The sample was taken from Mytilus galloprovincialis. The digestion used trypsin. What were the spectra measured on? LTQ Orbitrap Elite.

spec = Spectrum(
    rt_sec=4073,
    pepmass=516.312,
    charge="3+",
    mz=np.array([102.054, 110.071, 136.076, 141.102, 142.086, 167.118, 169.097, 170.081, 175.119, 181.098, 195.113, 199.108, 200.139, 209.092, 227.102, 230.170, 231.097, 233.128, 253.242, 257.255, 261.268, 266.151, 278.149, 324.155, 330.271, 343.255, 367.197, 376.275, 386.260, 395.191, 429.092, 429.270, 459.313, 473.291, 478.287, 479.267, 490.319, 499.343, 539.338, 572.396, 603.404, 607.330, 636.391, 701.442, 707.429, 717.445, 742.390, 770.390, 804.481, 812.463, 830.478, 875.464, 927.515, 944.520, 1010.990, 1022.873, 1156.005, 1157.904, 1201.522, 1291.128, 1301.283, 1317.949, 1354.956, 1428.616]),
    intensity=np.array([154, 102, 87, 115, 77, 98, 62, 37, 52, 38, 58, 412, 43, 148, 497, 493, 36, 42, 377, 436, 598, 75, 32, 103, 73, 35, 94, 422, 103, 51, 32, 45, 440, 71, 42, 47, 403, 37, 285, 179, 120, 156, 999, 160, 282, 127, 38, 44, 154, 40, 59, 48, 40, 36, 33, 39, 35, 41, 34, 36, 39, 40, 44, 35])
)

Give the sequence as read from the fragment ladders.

The precursor has m/z 516.312 and charge 3+, which gives a neutral mass of 1545.914 Da.

y ions, from the C-terminus, starting at water plus a proton (19.018):
y1 376.275: +357.257 = K(+229.16)
y2 490.319: +114.044 = N
y3 603.404: +113.085 = L/I
y4 717.445: +114.041 = N
Step from the final y ion to the whole peptide (MH+): 829.48 = an open gap

b-ion ladder, read starting at the N-terminus, from a single proton (1.007):
b2 459.313: +458.306 = a mass that would fit K(+229.16) + T
b3 572.396: +113.083 = L/I
b4 701.442: +129.046 = E
b5 830.478: +129.036 = E
b6 944.520: +114.042 = N
Taking water and the last b ion from MH+ leaves 584.39 = an open gap

Partial sequence: [gap 458.306]LEENLNK[TMT6plex]. Any L could be I.

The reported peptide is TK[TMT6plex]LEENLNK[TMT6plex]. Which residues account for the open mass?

458.306 Da is TK[TMT6plex], whose residues add up to 458.306.
Calculated mass 1545.913 Da; observed 1545.914 Da.

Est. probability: 0.99
Ion assignments:
y1	376.275
y2	490.319
y3	603.404
y4	717.445
b2	459.313
b3	572.396
b4	701.442
b5	830.478
b6	944.520
y2-17	473.291
y6-18(2+)	479.267
b5-18	812.463
Imm-E	102.054
cleaved tag	230.170